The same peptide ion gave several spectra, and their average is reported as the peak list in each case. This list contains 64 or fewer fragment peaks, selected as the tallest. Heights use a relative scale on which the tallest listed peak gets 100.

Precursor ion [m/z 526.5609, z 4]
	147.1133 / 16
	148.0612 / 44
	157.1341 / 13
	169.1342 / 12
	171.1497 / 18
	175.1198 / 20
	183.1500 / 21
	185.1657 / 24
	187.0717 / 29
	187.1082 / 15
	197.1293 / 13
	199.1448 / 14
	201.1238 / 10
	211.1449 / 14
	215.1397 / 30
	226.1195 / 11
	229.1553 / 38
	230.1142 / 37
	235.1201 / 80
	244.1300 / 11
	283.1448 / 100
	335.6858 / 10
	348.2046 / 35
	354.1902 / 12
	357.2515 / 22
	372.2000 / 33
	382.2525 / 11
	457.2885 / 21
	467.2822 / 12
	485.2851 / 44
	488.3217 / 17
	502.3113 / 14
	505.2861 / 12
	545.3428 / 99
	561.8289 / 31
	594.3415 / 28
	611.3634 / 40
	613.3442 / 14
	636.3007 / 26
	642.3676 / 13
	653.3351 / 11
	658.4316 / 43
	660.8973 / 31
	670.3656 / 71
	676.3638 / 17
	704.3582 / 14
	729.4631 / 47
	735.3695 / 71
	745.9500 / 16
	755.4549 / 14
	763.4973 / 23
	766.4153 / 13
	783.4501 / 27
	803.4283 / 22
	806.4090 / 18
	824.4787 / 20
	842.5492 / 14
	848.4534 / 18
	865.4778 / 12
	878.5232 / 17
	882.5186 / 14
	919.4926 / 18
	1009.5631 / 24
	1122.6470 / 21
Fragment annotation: 147.1133 = y1; 357.2515 = y3; 763.4973 = y6; 382.2525 = y6++; 878.5232 = y7; 1009.5631 = y8; 505.2861 = y8++; 1122.6470 = y9; 561.8289 = y9++; 611.3634 = y10++; 660.8973 = y11++; 745.9500 = y13++; 372.2000 = b3; 485.2851 = b4; 613.3442 = b5; 670.3656 = b6; 335.6858 = b6++; 783.4501 = b7; 882.5186 = b8; 354.1902 = b3-H2O; 653.3351 = b6-NH3; 457.2885 = a4; 642.3676 = a6; 755.4549 = a7; 348.2046 = internal HPL
Matches:
1. RQSLQGLVVLMDIRHPLK (0.99)
Modifications: none | Monoisotopic mass: 2102.2146 Da | Share of listed intensity explained: 35% | Cleavages seen: 12 of 17 | From protein: Probable GTP-binding protein EngB (engB, P0A6P7)

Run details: The sample derives from Escherichia coli. Method used for fragmentation: HCD.